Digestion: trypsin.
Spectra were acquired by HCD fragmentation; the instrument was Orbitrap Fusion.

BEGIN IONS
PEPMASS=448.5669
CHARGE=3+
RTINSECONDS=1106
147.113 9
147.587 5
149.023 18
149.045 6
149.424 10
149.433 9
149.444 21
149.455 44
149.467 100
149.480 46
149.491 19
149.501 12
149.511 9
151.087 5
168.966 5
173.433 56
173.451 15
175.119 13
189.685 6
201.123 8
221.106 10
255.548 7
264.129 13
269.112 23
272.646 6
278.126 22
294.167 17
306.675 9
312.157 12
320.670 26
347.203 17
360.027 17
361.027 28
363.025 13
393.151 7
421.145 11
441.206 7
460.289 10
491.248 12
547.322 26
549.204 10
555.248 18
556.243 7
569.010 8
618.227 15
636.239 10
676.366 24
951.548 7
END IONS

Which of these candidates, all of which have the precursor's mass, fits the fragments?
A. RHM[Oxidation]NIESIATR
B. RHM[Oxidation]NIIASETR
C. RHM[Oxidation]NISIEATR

The answer is A.

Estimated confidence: 99%
Peak identities: 547.322 [y5], 676.366 [y6], 278.126 [b4^2+], 555.248 [b4], 294.167 [b2], 347.203 [y3], 175.119 [y1], 491.248 [b4-64], 221.106 [b3^2+], 460.289 [y4], 441.206 [b3], 147.587 [b2^2+]